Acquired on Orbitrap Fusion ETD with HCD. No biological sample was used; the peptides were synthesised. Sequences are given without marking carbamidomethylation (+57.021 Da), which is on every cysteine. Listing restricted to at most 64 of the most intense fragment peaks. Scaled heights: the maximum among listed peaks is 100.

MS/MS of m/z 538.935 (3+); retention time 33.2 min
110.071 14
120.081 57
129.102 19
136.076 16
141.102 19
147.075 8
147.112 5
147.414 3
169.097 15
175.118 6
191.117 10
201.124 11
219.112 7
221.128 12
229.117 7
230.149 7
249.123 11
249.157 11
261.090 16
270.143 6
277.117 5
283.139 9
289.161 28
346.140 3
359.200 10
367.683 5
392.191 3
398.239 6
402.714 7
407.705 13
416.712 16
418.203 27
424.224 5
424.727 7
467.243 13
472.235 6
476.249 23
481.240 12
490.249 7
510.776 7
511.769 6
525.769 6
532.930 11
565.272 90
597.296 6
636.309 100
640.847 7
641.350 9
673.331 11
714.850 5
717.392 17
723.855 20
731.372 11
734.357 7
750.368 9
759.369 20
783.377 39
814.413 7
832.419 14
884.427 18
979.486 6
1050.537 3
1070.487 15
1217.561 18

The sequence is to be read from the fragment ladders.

Since the precursor at m/z 538.935 has charge 3+, its neutral mass is 1613.783 Da.

y series from the C-terminal end, starting value H2O + H+ (19.018):
y1 175.118: +156.100 = R
y2 289.161: +114.043 = N
y3 418.203: +129.042 = E
y4 565.272: +147.069 = F
y5 636.309: +71.037 = A
y6 783.377: +147.068 = F
y7 884.427: +101.050 = T
y 1070.487: +186.060 = a gap that fits W, or A + D, or E + G (order open)
y 1217.561: +147.074 = F
Difference between MH+ and the last y ion: 397.23 = an open gap

b fragments, read from the N-terminus, starting with one proton (1.007):
b2 169.097: +168.090 = a gap that fits A + P (order open)
b3 270.143: +101.046 = T
b4 398.239: +128.096 = K
b 731.372: +333.133 = a gap that fits F + W, or M(+15.99) + W (order open)
b 832.419: +101.047 = T
b 979.486: +147.067 = F
b 1050.537: +71.051 = A

Putting the steps together: [gap 168.090]TKF[gap 186.060]TFAFENR. This is not a full sequence.

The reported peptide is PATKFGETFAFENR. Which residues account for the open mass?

168.090 = PA (calculated 168.090)
186.060 = GE (calculated 186.064)
Total: 1613.784 Da calculated, 1613.783 Da from the precursor.

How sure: 99%
Peak labels: imm F 120.081, a(2) 141.102, b(2) 169.097, y(1) 175.118, int FA-CO 191.117, int FA 219.112, int TF-CO 221.128, int TK 230.149, int TF 249.123, b(3) 270.143, int FE 277.117, y(4)²⁺ 283.139, y(2) 289.161, y(6)²⁺ 392.191, b(4) 398.239, b(8)-H2O²⁺ 407.705, b(8)²⁺ 416.712, y(3) 418.203, b(9)-H2O²⁺ 481.240, b(9)²⁺ 490.249, b(10)²⁺ 525.769, prec-H2O³⁺ 532.930, y(4) 565.272, y(5) 636.309, y(11)²⁺ 673.331, y(12)-H2O²⁺ 714.850, y(12)²⁺ 723.855, b(7) 731.372, y(13)-H2O²⁺ 750.368, y(13)²⁺ 759.369, y(6) 783.377, b(8)-H2O 814.413, b(8) 832.419, y(7) 884.427, b(9) 979.486, b(10) 1050.537, y(9) 1070.487, y(10) 1217.561